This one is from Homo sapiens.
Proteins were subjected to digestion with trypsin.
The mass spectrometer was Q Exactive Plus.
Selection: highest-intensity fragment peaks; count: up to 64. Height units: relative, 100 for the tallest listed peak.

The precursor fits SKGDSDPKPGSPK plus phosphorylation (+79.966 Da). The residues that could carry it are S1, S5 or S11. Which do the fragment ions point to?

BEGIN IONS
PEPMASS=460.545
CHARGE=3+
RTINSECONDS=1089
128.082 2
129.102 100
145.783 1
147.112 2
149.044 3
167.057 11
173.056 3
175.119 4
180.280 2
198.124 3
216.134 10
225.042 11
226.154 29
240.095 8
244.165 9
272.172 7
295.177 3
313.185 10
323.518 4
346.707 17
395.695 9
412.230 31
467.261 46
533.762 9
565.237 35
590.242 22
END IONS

For y7^2 at 395.695, y5 at 565.237 and b6 at 590.242, S11 gives a match and placement on S5 gives none. b2 at 216.134, y5 at 565.237 and b6 at 590.242 will fit S11 but will not fit S1. S11 bears the modification, and the peptide is SKGDSDPKPGS[+79.9663]PK.

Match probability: 99%
Fragment matches:
mz,ion
129.102,y1-H2O
147.112,y1
173.056,internal GD
198.124,b2-H2O
216.134,b2
226.154,y2-H2O
244.165,y2
313.185,y3-H3PO4
346.707,y7-H3PO4^2
395.695,y7^2
467.261,y5-H3PO4
533.762,y11-H3PO4^2
565.237,y5
590.242,b6